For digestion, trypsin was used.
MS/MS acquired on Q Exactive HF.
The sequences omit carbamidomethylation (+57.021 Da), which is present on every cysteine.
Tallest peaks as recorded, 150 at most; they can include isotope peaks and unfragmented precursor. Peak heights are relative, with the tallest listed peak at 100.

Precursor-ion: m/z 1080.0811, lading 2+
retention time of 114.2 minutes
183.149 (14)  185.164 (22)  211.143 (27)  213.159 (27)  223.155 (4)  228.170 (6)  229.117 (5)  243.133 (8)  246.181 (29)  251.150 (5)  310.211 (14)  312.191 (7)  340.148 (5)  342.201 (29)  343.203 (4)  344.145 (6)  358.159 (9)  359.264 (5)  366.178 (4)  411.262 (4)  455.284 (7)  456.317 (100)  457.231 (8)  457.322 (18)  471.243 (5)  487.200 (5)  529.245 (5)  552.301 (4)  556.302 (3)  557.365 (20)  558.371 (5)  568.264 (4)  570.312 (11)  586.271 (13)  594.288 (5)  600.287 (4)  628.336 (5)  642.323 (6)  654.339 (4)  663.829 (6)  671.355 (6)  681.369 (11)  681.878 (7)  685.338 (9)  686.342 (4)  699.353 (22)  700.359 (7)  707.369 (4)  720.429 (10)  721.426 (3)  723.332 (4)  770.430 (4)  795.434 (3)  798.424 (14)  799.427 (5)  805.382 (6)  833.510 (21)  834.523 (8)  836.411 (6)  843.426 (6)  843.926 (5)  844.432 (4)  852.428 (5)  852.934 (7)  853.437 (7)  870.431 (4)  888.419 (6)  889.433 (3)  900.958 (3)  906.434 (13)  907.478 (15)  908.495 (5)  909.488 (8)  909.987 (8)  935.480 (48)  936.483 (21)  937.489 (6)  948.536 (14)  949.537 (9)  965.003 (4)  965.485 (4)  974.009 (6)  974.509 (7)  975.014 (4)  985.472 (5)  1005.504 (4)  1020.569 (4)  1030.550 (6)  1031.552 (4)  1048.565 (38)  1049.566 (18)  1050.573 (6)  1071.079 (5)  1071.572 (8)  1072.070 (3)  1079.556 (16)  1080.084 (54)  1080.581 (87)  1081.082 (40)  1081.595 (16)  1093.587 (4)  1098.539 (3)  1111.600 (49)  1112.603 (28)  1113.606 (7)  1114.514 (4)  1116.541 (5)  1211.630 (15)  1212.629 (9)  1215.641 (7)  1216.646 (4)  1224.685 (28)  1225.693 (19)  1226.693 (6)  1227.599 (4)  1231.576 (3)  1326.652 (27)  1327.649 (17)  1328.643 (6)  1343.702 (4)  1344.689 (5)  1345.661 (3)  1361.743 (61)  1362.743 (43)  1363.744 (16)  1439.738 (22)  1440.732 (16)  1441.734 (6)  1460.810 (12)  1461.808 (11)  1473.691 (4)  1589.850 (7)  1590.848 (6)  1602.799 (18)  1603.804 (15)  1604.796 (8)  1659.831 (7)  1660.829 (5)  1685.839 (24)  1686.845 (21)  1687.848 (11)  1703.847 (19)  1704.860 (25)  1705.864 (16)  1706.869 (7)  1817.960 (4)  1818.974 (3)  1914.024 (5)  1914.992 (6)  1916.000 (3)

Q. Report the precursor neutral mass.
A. With 1.00728 as the proton mass, (m/z − 1.00728) × 2 = 2158.148 Da.

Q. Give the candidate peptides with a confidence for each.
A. {"VLELDEVHIYDLYTPLVK": "near certain, 99%"}

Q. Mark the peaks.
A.
m/z 183.149: int. PL-CO
m/z 185.164: a2
m/z 211.143: int. PL
m/z 213.159: b2
m/z 223.155: int. HI-CO
m/z 228.170: y2-H2O
m/z 229.117: int. LD
m/z 243.133: int. LE
m/z 246.181: y2
m/z 251.150: int. HI
m/z 310.211: int. PLV
m/z 312.191: int. TPL
m/z 340.148: int. ELD-H2O
m/z 342.201: b3
m/z 343.203: b3 isotope
m/z 344.145: int. DEV
m/z 358.159: int. ELD
m/z 359.264: y3
m/z 366.178: int. EVH
m/z 411.262: int. TPLV
m/z 455.284: b4
m/z 456.317: y4
m/z 457.231: int. LDEV
m/z 457.322: y4 isotope
m/z 471.243: int. LELD
m/z 487.200: int. ELDE
m/z 552.301: b5-H2O
m/z 556.302: y9++
m/z 557.365: y5
m/z 558.371: y5 isotope
m/z 570.312: b5
m/z 663.829: b11++
m/z 671.355: a6
m/z 681.369: y11++
m/z 699.353: b6
m/z 700.359: b6 isotope
m/z 720.429: y6
m/z 721.426: y6 isotope
m/z 770.430: a7
m/z 795.434: y13++
m/z 798.424: b7
m/z 799.427: b7 isotope
m/z 833.510: y7
m/z 843.426: b14-H2O++
m/z 843.926: b14-H2O++ isotope
m/z 844.432: b14-H2O++ 2nd isotope
m/z 852.428: b14++
m/z 852.934: b14++ isotope
m/z 853.437: b14++ 2nd isotope
m/z 900.958: b15++
m/z 909.488: y15++
m/z 909.987: y15++ isotope
m/z 935.480: b8
m/z 936.483: b8 isotope
m/z 937.489: b8 2nd isotope
m/z 948.536: y8
m/z 949.537: y8 isotope
m/z 965.003: y16-H2O++
m/z 965.485: y16-NH3++
m/z 974.009: y16++
m/z 974.509: y16++ isotope
m/z 975.014: y16++ 2nd isotope
m/z 1020.569: a9
m/z 1030.550: y17++
m/z 1048.565: b9
m/z 1049.566: b9 isotope
m/z 1050.573: b9 2nd isotope
m/z 1071.079: prec-H2O++
m/z 1071.572: prec-NH3++
m/z 1072.070: prec-NH3++ isotope
m/z 1080.084: prec++
m/z 1080.581: prec++ isotope
m/z 1081.082: prec++ 2nd isotope
m/z 1093.587: y9-H2O
m/z 1111.600: y9
m/z 1112.603: y9 isotope
m/z 1113.606: y9 2nd isotope
m/z 1211.630: b10
m/z 1212.629: b10 isotope
m/z 1224.685: y10
m/z 1225.693: y10 isotope
m/z 1226.693: y10 2nd isotope
m/z 1326.652: b11
m/z 1327.649: b11 isotope
m/z 1328.643: b11 2nd isotope
m/z 1361.743: y11
m/z 1362.743: y11 isotope
m/z 1363.744: y11 2nd isotope
m/z 1439.738: b12
m/z 1440.732: b12 isotope
m/z 1441.734: b12 2nd isotope
m/z 1460.810: y12
m/z 1461.808: y12 isotope
m/z 1589.850: y13
m/z 1590.848: y13 isotope
m/z 1602.799: b13
m/z 1603.804: b13 isotope
m/z 1604.796: b13 2nd isotope
m/z 1685.839: b14-H2O
m/z 1686.845: b14-H2O isotope
m/z 1687.848: b14-H2O 2nd isotope
m/z 1703.847: b14
m/z 1704.860: b14 isotope
m/z 1705.864: b14 2nd isotope
m/z 1706.869: b14 3rd isotope
m/z 1817.960: y15
m/z 1818.974: y15 isotope

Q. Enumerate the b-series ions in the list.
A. b2, b3, b4, b5, b6, b7, b8, b9, b10, b11, b12, b13, b14 and b15.